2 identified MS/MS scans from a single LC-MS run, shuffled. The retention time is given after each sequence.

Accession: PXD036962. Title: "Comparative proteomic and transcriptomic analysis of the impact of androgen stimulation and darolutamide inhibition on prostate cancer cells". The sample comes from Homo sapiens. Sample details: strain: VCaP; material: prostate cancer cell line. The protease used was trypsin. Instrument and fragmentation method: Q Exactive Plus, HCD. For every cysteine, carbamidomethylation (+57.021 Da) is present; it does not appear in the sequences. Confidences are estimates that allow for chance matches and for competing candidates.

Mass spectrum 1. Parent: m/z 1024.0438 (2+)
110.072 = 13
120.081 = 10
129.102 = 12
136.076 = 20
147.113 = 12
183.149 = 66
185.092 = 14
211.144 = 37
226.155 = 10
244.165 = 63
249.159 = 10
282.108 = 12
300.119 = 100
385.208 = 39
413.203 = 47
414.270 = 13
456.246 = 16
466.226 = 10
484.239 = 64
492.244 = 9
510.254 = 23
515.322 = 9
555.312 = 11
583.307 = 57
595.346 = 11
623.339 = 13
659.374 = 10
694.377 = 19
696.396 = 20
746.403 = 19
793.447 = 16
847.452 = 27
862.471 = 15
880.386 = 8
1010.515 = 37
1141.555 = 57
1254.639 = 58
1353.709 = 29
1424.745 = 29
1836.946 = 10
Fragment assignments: 147.113 y1; 244.165 y2; 414.270 y4; 515.322 y5; 659.374 y7; 746.403 y8; 847.452 y9; 1010.515 y10; 1141.555 y11; 1254.639 y12; 1353.709 y13; 1424.745 y14; 1836.946 y18; 211.144 b2; 510.254 b5; 623.339 b6; 694.377 b7; 793.447 b8; 129.102 y1-H2O; 226.155 y2-H2O; 492.244 b5-H2O; 183.149 a2; 595.346 a6; 185.092 internal-PS; 282.108 internal-PSD-H2O; 300.119 internal-PSD; 413.203 internal-LPSD; 484.239 internal-PSDIA; 583.307 internal-PSDIAV; 136.076 imm Y
Proposed peptides:
#1 PLPSDIAVIMYTSGSTGLPK: secure, 99%
Recorded at 87.3 min

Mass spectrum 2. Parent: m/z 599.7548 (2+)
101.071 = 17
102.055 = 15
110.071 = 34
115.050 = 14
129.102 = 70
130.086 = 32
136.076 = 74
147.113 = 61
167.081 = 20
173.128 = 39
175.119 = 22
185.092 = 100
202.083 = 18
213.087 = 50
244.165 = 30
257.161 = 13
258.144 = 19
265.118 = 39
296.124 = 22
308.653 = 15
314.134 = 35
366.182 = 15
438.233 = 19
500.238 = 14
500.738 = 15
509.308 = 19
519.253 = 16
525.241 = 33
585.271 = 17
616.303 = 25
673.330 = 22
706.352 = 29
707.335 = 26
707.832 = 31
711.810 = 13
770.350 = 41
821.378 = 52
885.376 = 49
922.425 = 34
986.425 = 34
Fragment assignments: 147.113 y1; 438.233 y3; 585.271 y4; 770.350 y6; 885.376 y7; 986.425 y8; 213.087 b2; 314.134 b3; 129.102 y1-H2O; 130.086 y1-NH3; 257.161 y2-H2O; 258.144 y2-NH3; 706.352 y6-CH4SO; 821.378 y7-CH4SO; 922.425 y8-CH4SO; 296.124 b3-H2O; 185.092 a2; 101.071 imm Q; 136.076 imm Y
Proposed peptides:
#1 DPTN(+0.98)GQM(+15.99)YQK: secure, 99%
Recorded at 19.6 min